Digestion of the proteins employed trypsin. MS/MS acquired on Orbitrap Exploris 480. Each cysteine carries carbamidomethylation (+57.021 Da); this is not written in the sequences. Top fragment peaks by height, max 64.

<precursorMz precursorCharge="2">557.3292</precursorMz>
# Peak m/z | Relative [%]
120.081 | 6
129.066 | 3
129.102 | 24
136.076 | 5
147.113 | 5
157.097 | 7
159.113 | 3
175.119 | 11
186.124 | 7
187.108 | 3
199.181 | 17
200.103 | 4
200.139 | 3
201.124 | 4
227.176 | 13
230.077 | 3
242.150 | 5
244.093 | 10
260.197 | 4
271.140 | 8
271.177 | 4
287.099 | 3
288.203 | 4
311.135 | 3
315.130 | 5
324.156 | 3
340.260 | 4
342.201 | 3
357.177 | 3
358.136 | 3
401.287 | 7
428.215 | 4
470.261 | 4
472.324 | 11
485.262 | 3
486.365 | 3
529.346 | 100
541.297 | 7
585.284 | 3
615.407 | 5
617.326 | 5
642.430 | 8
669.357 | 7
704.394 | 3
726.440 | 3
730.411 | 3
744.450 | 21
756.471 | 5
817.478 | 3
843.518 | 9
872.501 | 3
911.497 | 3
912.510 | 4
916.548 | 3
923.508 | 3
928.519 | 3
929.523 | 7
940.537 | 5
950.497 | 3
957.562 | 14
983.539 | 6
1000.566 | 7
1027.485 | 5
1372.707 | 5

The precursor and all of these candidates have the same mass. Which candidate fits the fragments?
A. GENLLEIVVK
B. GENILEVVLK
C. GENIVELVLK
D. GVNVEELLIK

Best fit: D

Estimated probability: 99%
Ions assigned: {"a2": 129.102, "y6": 744.450, "y8": 957.562, "y7": 843.518, "b3": 271.140, "b2": 157.097, "y1": 147.113, "y5": 615.407, "y8-NH3": 940.537, "LLI internal": 340.260, "y2": 260.197, "y6-H2O": 726.440, "EELL internal": 485.262, "y4": 486.365}
Further peaks fit a co-eluting peptide: LLDQAQAGDNIGALLR (3+), giving y1 175.119, b2 227.176, y2 288.203, b3 342.201, y3 401.287, b4 470.261, y4 472.324, y5 529.346, b5 541.297, y6 642.430, b6 669.357, y7 756.471, y9 928.519